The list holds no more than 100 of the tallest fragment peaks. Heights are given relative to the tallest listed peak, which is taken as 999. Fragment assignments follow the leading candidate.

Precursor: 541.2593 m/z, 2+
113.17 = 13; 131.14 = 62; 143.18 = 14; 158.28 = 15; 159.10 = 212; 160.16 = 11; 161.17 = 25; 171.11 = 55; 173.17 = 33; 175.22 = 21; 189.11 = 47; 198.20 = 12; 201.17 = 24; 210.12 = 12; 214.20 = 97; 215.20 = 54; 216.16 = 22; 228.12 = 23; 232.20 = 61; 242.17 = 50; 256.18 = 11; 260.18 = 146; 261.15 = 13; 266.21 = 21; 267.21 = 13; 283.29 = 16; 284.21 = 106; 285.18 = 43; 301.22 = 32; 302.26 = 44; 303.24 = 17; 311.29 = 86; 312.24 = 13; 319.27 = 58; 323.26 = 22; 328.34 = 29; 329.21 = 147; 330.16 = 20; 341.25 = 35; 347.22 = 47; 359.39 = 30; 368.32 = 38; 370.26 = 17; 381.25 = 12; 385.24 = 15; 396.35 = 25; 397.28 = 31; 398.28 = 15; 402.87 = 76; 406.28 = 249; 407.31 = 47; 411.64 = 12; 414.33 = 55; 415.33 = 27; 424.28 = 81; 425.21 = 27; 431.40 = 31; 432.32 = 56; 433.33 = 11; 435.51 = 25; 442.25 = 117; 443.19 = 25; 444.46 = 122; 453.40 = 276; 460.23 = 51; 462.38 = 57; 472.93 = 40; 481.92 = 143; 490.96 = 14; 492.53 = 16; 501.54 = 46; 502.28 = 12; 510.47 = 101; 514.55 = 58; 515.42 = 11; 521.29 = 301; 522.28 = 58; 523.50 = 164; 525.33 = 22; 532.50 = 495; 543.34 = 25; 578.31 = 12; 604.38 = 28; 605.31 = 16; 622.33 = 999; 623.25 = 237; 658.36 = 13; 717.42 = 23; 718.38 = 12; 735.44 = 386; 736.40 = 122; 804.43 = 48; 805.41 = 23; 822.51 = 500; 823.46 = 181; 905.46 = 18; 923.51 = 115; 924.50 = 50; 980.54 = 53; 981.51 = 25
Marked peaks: 175.22 = y1; 406.28 = y4; 521.29 = y5; 622.33 = y6; 735.44 = y7; 822.51 = y8; 923.51 = y9; 980.54 = y10; 159.10 = b2; 260.18 = b3; 347.22 = b4; 460.23 = b5; 214.20 = y2-H2O; 301.22 = y3-H2O; 302.26 = y3-NH3; 604.38 = y6-H2O; 717.42 = y7-H2O; 804.43 = y8-H2O; 453.40 = y9-H2O^2; 481.92 = y10-H2O^2; 242.17 = b3-H2O; 329.21 = b4-H2O; 442.25 = b5-H2O; 543.34 = b6-H2O; 131.14 = a2; 432.32 = a5; 532.50 = precursor-H2O^2; 407.31 = y4 isotope; 443.19 = b5-H2O isotope; 522.28 = y5 isotope; 623.25 = y6 isotope; 736.40 = y7 isotope; 823.46 = y8 isotope; 924.50 = y9 isotope; 981.51 = y10 isotope
Assignment: TGTSLTDSSGR
Est. probability: 0.99
Mods: none; Calculated mass: 1080.5047 Da; Precursor mass error: -0.6 ppm; Backbone bonds with an ion: 8 of 10; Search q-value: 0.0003; From protein: Peptidase domain protein (Ccel_2583, B8I6R9); Position in protein: 423-433; Measured neutral mass: 1080.504 Da

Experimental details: Recorded for this sample: organism: Ruminiclostridium cellulolyticum + Desulfovibrio vulgaris + Methanospirillum hungatei + Methanosaeta concilii; strain: H10 + Hildenborough + JF-1 + GP6; material: cells (quad-culture cell pellet); medium: modified VM medium with 10 g/L cellulose. Cleaved with trypsin. For these measurements the instrument was LTQ Orbitrap Elite and fragmentation was done by HCD. Expect fragment mass errors of up to 0.5 m/z.